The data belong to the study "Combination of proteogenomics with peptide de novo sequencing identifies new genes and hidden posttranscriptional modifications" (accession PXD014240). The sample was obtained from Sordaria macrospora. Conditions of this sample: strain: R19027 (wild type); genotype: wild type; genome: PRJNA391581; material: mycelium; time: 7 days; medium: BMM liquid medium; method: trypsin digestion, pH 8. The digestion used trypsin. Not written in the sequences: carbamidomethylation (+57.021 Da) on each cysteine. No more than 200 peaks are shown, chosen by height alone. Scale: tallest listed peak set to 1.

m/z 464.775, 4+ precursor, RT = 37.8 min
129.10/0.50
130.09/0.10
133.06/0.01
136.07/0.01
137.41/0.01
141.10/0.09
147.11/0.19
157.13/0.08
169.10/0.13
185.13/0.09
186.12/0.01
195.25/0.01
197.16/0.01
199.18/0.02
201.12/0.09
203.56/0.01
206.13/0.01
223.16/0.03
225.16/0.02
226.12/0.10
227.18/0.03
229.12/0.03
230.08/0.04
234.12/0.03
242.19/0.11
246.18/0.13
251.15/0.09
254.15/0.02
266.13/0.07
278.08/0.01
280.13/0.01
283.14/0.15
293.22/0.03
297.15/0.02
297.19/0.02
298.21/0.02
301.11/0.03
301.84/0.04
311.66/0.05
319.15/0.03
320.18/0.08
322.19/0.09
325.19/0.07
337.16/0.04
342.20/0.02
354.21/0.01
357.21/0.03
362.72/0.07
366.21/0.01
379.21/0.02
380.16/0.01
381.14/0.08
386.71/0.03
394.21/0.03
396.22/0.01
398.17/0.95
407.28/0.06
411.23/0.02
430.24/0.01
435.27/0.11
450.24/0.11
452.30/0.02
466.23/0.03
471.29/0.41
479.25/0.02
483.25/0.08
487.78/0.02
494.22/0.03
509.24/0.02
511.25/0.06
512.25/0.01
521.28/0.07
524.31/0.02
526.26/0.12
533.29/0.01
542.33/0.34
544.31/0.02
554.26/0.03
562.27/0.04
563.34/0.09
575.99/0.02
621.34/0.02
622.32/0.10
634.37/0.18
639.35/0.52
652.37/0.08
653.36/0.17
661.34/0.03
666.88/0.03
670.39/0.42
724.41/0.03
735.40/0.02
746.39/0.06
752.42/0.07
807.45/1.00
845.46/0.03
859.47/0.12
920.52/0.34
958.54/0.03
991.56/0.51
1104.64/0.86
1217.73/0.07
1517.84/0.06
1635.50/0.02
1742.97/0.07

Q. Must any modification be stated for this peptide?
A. No.

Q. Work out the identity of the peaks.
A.
ion	m/z
y1-NH3	130.09
int. PA-CO	141.10
y1	147.11
int. LA-CO	157.13
int. PA	169.10
int. LA	185.13
int. IL-CO	199.18
int. DI-CO	201.12
int. LH-CO	223.16
b2-NH3	225.16
int. PQ	226.12
int. IL	227.18
int. DI	229.12
int. ND	230.08
b2	242.19
y2	246.18
int. LH	251.15
b5-NH3 2+	254.15
int. HQ	266.13
int. PAN	283.14
int. QAP	297.15
int. KPA	297.19
int. ILA	298.21
int. AND	301.11
b6-NH3 2+	311.66
b6 2+	320.18
int. ALH	322.19
int. PQV	325.19
int. HQA	337.16
int. DIL	342.20
y3-NH3	357.21
int. LHQ	379.21
int. PAND	398.17
int. ALHQ	450.24
y4	471.29
y9-NH3 2+	487.78
int. PANDI	511.25
int. PANDI isotope	512.25
b5	524.31
y5	542.33
y10-NH3 2+	544.31
b6-H2O	621.34
b6-NH3	622.32
b6	639.35
y6-NH3	653.36
y12 2+	666.88
y6	670.39
b7-NH3	735.40
b7	752.42
y7	807.45
y8	920.52
y9	991.56
y10	1104.64
y11	1217.73
y14	1517.84
y16	1742.97

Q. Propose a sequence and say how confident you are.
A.
#1 LKPANDILALHQAPQVK (99%)

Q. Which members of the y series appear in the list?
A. y1, y2, y4, y5, y6, y7, y8, y9, y10, y11, y12, y14 and y16.

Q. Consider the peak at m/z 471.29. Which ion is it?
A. The ion y4 accounts for m/z 471.29: the last 4 residues (PQVK), charge 1+.